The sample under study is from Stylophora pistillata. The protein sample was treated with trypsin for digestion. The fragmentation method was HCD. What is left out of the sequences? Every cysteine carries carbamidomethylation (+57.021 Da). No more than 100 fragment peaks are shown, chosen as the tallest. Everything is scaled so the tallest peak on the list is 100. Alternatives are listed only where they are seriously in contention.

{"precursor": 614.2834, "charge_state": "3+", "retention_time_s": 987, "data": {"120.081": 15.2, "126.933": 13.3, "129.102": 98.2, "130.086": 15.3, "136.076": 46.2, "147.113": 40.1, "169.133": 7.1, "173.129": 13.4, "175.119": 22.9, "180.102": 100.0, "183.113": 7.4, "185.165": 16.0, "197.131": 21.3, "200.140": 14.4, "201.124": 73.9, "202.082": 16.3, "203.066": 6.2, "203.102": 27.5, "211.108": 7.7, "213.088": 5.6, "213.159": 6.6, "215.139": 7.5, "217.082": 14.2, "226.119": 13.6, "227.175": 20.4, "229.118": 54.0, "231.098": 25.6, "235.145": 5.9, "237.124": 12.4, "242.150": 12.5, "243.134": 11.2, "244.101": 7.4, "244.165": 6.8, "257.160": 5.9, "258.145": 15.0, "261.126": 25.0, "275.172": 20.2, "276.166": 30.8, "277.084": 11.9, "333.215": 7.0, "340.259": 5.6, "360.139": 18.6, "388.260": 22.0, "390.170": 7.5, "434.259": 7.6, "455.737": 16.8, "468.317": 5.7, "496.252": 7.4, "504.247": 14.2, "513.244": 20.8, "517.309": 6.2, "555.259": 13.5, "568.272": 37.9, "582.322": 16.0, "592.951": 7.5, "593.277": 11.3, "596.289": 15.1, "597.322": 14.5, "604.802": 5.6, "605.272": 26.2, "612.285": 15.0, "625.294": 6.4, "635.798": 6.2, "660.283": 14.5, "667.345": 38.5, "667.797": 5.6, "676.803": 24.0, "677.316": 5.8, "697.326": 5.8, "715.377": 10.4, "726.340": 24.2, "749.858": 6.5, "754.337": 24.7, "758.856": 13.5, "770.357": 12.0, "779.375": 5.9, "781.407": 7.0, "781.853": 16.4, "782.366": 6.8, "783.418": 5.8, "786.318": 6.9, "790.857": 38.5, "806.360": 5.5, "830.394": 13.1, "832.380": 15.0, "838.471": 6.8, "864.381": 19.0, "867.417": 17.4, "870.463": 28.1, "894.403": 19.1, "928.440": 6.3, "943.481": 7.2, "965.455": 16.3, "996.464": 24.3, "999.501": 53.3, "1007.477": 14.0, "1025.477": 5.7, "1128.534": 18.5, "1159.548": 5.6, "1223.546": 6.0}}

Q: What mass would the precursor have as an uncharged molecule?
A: M = (m/z − 1.00728) × 3 = 1839.828 Da.

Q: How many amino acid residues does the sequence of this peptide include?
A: The peptide is 15 residues long.

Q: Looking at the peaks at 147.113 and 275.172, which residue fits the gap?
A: The step is 128.059; glutamine (Q) has residue mass 128.059 and matches it.

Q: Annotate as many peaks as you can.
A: 147.113 (y1 +K) | 275.172 (y2 +Q) | 517.309 (y4 +KN) | 779.375 (y6 +DM(+15.99)) | 894.403 (y7 +D) | 1007.477 (y8 +L) | 504.247 (y8^2) | 1223.546 (y10 +SE) | 612.285 (y10^2) | 676.803 (y11^2 +E) | 726.340 (y12^2 +V) | 790.857 (y13^2 +E) | 864.381 (y14^2 +M(+15.99)) | 261.126 (b2 +LM(+15.99)) | 390.170 (b3 +E) | 129.102 (y1-18) | 130.086 (y1-17) | 257.160 (y2-18) | 258.145 (y2-17) | 715.377 (y6-64) | 943.481 (y8-64) | 667.797 (y11-18^2) | 758.856 (y13-64^2) | 781.853 (y13-18^2) | 832.380 (y14-64^2) | 197.131 (b2-64) | 770.357 (b7-64) | 592.951 (precursor-64^3)

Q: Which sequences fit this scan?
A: LM(+15.99)EVESELDDM(+15.99)KNQK (0.99)

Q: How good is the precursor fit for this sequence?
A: We calculate m/z 614.2816, so the error is +2.9 ppm.

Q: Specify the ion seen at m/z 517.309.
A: The peak at m/z 517.309 is assigned to y4, which represents the last 4 residues (KNQK), charge 1+.

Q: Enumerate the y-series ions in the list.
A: y1, y2, y4, y6, y7, y8, y10, y11, y12, y13 and y14.

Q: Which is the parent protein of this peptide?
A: Protein Hook-like (AWC38_SpisGene4026, A0A2B4SKF4), residues 515 to 529.